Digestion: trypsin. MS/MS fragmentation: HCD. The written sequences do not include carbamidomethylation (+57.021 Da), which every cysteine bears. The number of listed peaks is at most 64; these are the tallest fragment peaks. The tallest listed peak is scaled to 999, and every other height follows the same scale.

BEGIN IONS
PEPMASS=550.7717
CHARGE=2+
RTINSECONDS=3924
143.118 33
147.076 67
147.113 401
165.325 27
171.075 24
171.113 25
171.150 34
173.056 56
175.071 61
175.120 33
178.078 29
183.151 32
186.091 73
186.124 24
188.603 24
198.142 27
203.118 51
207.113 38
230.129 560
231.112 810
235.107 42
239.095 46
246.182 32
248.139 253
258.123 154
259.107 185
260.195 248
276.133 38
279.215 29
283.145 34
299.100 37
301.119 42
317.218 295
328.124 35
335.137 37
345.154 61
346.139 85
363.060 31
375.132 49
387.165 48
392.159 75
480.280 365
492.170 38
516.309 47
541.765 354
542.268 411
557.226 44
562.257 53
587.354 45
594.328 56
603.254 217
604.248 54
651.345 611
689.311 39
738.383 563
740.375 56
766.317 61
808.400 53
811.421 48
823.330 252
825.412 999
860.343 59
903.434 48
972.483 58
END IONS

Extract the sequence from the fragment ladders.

Precursor neutral mass is 1099.529 Da (m/z 550.7717, charge state 2+).

In the y series, reading runs from the C-terminus and begins at water plus a proton (19.018):
y1 147.113: +128.095 = K
y2 260.195: +113.082 = L/I
y3 317.218: +57.023 = G
y4 480.280: +163.062 = Y
y5 594.328: +114.048 = N
y6 651.345: +57.017 = G
y7 738.383: +87.038 = S
y8 825.412: +87.029 = S
y9 972.483: +147.071 = F
How far from the last y ion to MH+? 128.05 = Q

The peptide comes out as QFSSGNYGLK, calculated mass 1099.530 Da. Caveat: nothing in these steps tells L from I.

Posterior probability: 0.99
Peak identities: 143.118 (internal-GL-CO), 147.076 (internal-SS-CO), 147.113 (y1+), 171.113 (internal-GL), 175.071 (internal-SS), 207.113 (internal-FS-CO), 235.107 (internal-FS), 248.139 (a2+), 258.123 (b2-H2O+), 259.107 (b2-NH3+), 260.195 (y2+), 276.133 (b2+), 317.218 (y3+), 335.137 (internal-GNY), 345.154 (b3-H2O+), 346.139 (b3-NH3+), 392.159 (internal-GNYG), 480.280 (y4+), 541.765 (precursor-H2O++), 542.268 (precursor-NH3++), 594.328 (y5+), 603.254 (b6-H2O+), 651.345 (y6+), 738.383 (y7+), 766.317 (b7-H2O+), 823.330 (b8-H2O+), 825.412 (y8+), 972.483 (y9+)